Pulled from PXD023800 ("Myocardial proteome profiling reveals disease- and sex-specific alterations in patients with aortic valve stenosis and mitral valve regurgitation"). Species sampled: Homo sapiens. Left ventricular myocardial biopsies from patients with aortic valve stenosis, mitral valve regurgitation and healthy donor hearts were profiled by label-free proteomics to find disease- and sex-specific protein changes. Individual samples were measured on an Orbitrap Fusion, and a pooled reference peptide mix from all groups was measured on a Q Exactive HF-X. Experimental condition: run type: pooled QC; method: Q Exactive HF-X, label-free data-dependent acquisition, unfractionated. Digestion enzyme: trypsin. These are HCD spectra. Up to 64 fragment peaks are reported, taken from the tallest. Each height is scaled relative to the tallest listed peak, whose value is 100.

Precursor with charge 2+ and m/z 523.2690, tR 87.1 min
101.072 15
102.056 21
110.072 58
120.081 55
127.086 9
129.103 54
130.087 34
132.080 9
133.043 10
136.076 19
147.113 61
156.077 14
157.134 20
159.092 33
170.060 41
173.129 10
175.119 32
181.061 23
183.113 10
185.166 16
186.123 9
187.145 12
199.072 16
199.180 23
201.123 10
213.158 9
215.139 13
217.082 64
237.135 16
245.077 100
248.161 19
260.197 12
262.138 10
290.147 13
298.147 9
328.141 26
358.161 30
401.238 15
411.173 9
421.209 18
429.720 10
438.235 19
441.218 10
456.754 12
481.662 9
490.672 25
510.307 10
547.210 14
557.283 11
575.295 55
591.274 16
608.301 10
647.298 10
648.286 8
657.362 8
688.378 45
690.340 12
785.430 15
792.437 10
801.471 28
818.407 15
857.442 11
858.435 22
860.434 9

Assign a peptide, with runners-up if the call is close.
DELLHW[Trp->Kynurenin]TK, fairly confident, 90%

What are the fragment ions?
147.113 = y(1); 248.161 = y(2); 438.235 = y(3); 575.295 = y(4); 688.378 = y(5); 801.471 = y(6); 401.238 = y(6)^2+; 245.077 = b(2); 358.161 = b(3); 608.301 = b(5); 129.103 = y(1)-H2O; 130.087 = y(1)-NH3; 421.209 = y(3)-NH3; 557.283 = y(4)-H2O; 456.754 = y(7)-H2O^2+; 217.082 = a(2); 328.141 = int. HW[Trp->Kynurenin]; 102.056 = imm. E; 110.072 = imm. H; 159.092 = imm. W